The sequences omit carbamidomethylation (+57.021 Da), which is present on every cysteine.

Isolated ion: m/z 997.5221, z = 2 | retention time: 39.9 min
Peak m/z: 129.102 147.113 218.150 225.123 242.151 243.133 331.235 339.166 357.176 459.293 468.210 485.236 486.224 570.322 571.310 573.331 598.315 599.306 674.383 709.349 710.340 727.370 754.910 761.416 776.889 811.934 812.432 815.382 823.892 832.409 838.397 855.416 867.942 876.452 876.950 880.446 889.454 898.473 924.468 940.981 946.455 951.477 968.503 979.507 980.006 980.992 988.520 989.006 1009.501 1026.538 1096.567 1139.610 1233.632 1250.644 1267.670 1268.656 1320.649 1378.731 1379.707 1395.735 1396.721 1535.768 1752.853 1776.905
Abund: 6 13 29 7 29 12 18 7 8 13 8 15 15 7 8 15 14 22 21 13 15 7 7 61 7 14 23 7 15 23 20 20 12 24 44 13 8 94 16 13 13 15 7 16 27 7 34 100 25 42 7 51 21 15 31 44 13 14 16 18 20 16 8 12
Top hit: LQEN(deam)LQQLQHSTNQLAK (prob. 85%); or LQENLQ(deam)QLQHSTNQLAK (prob. 5%); or LQ(deam)ENLQQLQHSTNQLAK (prob. 5%)
The site of the modification is ambiguous.
Modified residues: deamidation on N4; Chemical formula: C84H140N26O30; Precursor mass error: +3.4 ppm; Bonds covered: 16 of 16; Source protein: Syntaxin-12 (STX12, Q86Y82); Taxon: Homo sapiens; Order not fixed by the main ion series: none
Fragment matches for the first candidate: y1 = 147.11 | y2 = 218.15 | y3 = 331.24 | y4 = 459.29 | y5 = 573.33 | y6 = 674.38 | y7 = 761.42 | y8 = 898.47 | y9 = 1026.54 | y10 = 1139.61 | y10++ = 570.32 | y11 = 1267.67 | y12 = 1395.74 | y13++ = 754.91 | y14++ = 812.43 | y15++ = 876.95 | y16++ = 940.98 | b2 = 242.15 | b4 = 486.22 | b5 = 599.31 | b6 = 727.37 | b7 = 855.42 | b8 = 968.50 | b9 = 1096.57 | b10 = 1233.63 | b11 = 1320.65 | b13 = 1535.77 | b14++ = 832.41 | b15 = 1776.91 | b16++ = 924.47 | y1-H2O = 129.10 | y8-H2O = 880.45 | y9-NH3 = 1009.50 | y11-NH3 = 1250.64 | y12-NH3 = 1378.73 | y15-H2O++ = 867.94 | b2-NH3 = 225.12 | b4-H2O = 468.21 | b6-H2O = 709.35 | b6-NH3 = 710.34 | b7-NH3 = 838.40 | b8-NH3 = 951.48 | b14-NH3++ = 823.89 | a5 = 571.31 | prec-H2O++ = 988.52 | prec-NH3++ = 989.01 | internal N(deam)LQ = 357.18 | internal N(deam)LQQ = 485.24

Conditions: Material from Homo sapiens was analysed. The digest was prepared with trypsin. Fragmentation mode: HCD.